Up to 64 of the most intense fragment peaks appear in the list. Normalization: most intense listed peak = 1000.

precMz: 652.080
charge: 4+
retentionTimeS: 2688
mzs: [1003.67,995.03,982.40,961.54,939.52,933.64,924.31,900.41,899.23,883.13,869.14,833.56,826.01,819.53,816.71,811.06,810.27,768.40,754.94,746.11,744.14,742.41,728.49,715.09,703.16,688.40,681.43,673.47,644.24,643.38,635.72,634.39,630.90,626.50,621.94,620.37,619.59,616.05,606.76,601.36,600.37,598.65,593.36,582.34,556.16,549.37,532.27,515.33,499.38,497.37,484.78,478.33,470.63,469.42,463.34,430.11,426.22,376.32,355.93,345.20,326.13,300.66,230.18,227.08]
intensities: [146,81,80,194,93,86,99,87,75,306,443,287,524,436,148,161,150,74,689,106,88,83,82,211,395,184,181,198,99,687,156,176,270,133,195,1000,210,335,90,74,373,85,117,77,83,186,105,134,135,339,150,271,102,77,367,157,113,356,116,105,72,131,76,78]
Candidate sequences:
  DIGK(tmt)PEVEYDC(cam)DNLQHSK(tmt) | 99%
Modifications: a TMT 6/10/11-plex tag on K4, carbamidomethylation on C11 and a TMT 6/10/11-plex tag on K18 | Formula: C106[13C]8H179N27[15N]2O38S | Calculated mass: 2604.2896 Da | Matched intensity: 52% | Cleavages seen: 14 of 17 | Protein's organism: Homo sapiens
Fragment assignments: 376.32 y1 | 463.34 y2 | 600.37 y3 | 300.66 y3^2 | 728.49 y4 | 478.33 y6^2 | 616.05 y8^2 | 673.47 y9^2 | 754.94 y10^2 | 819.53 y11^2 | 869.14 y12^2 | 933.64 y13^2 | 982.40 y14^2 | 643.38 b4 | 484.78 b7^2 | 549.37 b8^2 | 630.90 b9^2 | 688.40 b10^2 | 768.40 b11^2 | 826.01 b12^2 | 883.13 b13^2 | 939.52 b14^2 | 1003.67 b15^2 | 582.34 y3-H2O | 601.36 y3+i | 644.24 b4+i

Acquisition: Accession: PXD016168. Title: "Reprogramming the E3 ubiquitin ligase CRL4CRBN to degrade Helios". Taxonomy: Homo sapiens. The sample: run type: fraction series; strain: Jurkat; material: cells; health: T-cell acute lymphoblastic leukemia cell line; time: 4 hours; tmt channels: vehicle (DMSO) x3, ALV1 1 µM, ALV2 1 µM; fraction: 10. Proteolysis: trypsin. The spectra come from Orbitrap Fusion Lumos, and fragmentation was by CID. Fragment tolerance: 0.5 m/z.